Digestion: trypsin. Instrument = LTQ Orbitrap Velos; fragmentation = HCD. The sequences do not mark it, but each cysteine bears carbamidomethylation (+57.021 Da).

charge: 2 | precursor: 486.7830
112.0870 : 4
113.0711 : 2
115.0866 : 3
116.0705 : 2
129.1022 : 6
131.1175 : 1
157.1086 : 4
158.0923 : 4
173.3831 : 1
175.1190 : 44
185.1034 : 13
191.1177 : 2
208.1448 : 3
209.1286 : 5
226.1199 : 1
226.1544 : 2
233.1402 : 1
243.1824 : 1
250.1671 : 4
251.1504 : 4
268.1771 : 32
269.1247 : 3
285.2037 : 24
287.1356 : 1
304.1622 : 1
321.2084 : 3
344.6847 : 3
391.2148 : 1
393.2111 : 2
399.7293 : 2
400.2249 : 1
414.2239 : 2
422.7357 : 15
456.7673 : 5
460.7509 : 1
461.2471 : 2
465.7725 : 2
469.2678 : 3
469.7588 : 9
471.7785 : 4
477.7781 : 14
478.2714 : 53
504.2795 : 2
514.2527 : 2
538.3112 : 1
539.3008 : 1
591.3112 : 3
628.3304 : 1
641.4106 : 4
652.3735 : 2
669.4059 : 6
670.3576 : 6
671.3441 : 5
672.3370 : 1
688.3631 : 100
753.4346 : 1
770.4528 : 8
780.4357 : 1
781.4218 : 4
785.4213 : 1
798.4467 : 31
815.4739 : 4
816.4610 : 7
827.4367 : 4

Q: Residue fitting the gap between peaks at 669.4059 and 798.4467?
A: The gap equals 129.0408 and corresponds to glutamate (E), which has a residue mass of 129.0426.

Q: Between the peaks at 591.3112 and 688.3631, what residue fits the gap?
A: The gap amounts to 97.0519; the matching residue is proline (P) at residue mass 97.0528.

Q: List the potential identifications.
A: KRPSSLER
Chance of being right: 0.99

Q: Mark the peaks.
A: 688.3631 is y6 | 478.2714 is p-NH3++ | 175.1190 is y1 | 268.1771 is b2-NH3 | 798.4467 is b7 | 285.2037 is b2 | 422.7357 is y7++ | 477.7781 is p-H2O++ | 770.4528 is a7 | 669.4059 is b6 | 670.3576 is y6-H2O | 158.0923 is y1-NH3 | 112.0870 is imm. R-NH3 | 827.4367 is y7-NH3 | 641.4106 is a6 | 781.4218 is b7-NH3 | 157.1086 is y1-H2O | 344.6847 is y6++ | 591.3112 is y5 | 514.2527 is internal-PSSLE | 414.2239 is y7-NH3++ | 652.3735 is b6-NH3 | 504.2795 is y4 | 399.7293 is b7++ | 304.1622 is y2 | 538.3112 is b5-H2O | 287.1356 is y2-NH3 | 391.2148 is b7-NH3++ | 780.4357 is b7-H2O

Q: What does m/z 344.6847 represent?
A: You are looking at y6++ at m/z 344.6847, which corresponds to the last 6 residues (PSSLER), charge 2+.

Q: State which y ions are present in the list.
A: y1, y2, y4, y5, y6 and y7.